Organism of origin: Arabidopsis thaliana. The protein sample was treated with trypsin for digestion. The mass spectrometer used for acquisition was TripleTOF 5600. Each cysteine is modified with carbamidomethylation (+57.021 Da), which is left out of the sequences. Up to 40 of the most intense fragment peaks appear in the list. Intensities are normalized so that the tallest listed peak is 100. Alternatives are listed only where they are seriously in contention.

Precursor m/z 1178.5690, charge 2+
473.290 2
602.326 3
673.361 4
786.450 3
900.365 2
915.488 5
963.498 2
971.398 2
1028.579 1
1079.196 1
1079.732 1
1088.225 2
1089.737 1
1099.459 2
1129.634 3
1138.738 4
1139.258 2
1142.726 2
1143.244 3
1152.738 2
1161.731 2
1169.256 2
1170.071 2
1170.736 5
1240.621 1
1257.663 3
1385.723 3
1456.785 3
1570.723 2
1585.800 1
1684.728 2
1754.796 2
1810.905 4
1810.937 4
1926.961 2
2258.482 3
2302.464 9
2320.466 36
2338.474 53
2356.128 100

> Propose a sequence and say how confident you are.
N(+0.98)SDIDPQEAQQTLEIAEANLR 0.90

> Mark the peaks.
* 2356.13 = parent
* 915.49 = y8
* 673.36 = y6
* 1810.94 = y16
* 602.33 = y5
* 1385.72 = y12
* 786.45 = y7
* 1129.63 = y10
* 1257.66 = y11
* 1456.79 = y13
* 900.37 = b8
* 963.50 = y17²⁺
* 1099.46 = b10
* 473.29 = y4
* 971.40 = b9
* 1754.80 = b16
* 1170.07 = parent-NH3²⁺
* 1028.58 = y9
* 1585.80 = y14

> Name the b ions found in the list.
b8, b9, b10 and b16.